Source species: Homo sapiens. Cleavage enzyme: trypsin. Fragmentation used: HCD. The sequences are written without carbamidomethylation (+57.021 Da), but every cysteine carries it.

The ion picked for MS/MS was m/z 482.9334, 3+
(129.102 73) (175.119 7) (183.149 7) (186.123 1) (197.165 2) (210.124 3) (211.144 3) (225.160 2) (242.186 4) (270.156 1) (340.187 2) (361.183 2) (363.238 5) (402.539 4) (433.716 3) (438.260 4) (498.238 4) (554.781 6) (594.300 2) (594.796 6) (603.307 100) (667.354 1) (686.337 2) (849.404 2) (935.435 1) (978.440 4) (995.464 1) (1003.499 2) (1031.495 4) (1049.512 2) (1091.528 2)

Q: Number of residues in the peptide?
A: The peptide has 11 residues.

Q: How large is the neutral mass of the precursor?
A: The value is 1445.778 Da, the product of (m/z − 1.00728) and 3.

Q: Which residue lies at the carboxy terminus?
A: That is arginine (R).

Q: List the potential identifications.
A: LKPLEYWRGER (very high, 99%)

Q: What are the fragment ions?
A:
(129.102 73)[?] (175.119 7)[y1] (183.149 7)[int(PL-CO)] (186.123 1)[?] (197.165 2)[?] (210.124 3)[?] (211.144 3)[int(PL)] (225.160 2)[b2-NH3] (242.186 4)[b2] (270.156 1)[?] (340.187 2)[int(PLE)] (361.183 2)[y3] (363.238 5)[?] (402.539 4)[y9 3+] (433.716 3)[y6 2+] (438.260 4)[?] (498.238 4)[y7 2+] (554.781 6)[y8 2+] (594.300 2)[y9-H2O 2+] (594.796 6)[y9-NH3 2+] (603.307 100)[y9 2+] (667.354 1)[y10 2+] (686.337 2)[y5-NH3] (849.404 2)[y6-NH3] (935.435 1)[?] (978.440 4)[y7-NH3] (995.464 1)[y7] (1003.499 2)[?] (1031.495 4)[?] (1049.512 2)[?] (1091.528 2)[y8-NH3]